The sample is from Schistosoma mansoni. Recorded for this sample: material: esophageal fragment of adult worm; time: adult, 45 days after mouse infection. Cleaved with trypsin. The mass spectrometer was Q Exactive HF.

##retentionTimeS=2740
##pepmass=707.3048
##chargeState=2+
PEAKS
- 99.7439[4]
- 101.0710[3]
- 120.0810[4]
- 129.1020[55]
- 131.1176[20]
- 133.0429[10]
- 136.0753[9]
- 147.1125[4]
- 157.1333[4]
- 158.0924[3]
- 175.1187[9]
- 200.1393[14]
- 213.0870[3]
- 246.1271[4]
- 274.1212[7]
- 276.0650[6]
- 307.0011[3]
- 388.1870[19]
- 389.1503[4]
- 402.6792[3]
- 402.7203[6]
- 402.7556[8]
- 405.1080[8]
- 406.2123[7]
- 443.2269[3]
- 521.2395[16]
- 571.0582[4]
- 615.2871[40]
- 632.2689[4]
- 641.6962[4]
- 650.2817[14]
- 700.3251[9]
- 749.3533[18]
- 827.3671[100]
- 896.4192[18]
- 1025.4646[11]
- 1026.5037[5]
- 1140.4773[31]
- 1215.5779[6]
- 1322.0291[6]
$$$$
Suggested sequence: IC[Carbamidomethyl]DEFVEDC[Carbamidomethyl]VK, probability 0.99
Mods: carbamidomethylation on C2 and carbamidomethylation on C9; Chemical formula: C59H92N14O22S2; Error: -0.1 ppm; Protein match: Adenosine deaminase (A0A3Q0KEH2); Protein's organism: Schistosoma mansoni; Order taken from the database: I1-C2, C9-V10
Annotation: 120.0810 is imm F, 129.1020 is y1-H2O, 133.0429 is imm C(cam), 147.1125 is y1, 246.1271 is a2, 274.1212 is b2, 389.1503 is b3, 405.1080 is int. C[Carbamidomethyl]DE, 406.2123 is y3, 521.2395 is y4, 632.2689 is y5-H2O, 650.2817 is y5, 749.3533 is y6, 896.4192 is y7, 1025.4646 is y8, 1140.4773 is y9